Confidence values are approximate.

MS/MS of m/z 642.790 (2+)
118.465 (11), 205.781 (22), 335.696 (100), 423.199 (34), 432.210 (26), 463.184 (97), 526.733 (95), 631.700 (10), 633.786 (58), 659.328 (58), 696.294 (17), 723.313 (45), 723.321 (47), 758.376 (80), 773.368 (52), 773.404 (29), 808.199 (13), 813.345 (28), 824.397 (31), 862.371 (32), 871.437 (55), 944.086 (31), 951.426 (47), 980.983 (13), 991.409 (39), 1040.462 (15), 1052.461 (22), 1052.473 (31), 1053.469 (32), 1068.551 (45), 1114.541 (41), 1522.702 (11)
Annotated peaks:
423.199 → y3
723.313 → y5
951.426 → y7
1052.473 → y8
526.733 → y8^2+
463.184 → b4
862.371 → b7
991.409 → b8
633.786 → precursor-H2O^2+
1053.469 → y8 iso1
Interpretation: MTTEVYHEM(+15.99)K (probable, 95%)
Intensity explained: 40%; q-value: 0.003; Source protein: Enolase (eno, A0ABY6HQ76); Position in protein: 187-196; Protein's organism: Candidatus Lokiarchaeum; Neutral mass: 1283.565 Da; Residues the ladder does not order: M1-T2, Y6-H7, M9-K10

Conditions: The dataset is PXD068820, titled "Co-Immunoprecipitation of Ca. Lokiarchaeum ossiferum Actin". Sample origin: Candidatus Lokiarchaeum ossiferum. Sample conditions: material: formaldehyde-crosslinked cell lysate; treatment: anti-Lokiactin antibody pull-down; extract: immunoprecipitation, on-bead digest. The digesting enzyme was trypsin. Data acquired on timsTOF HT.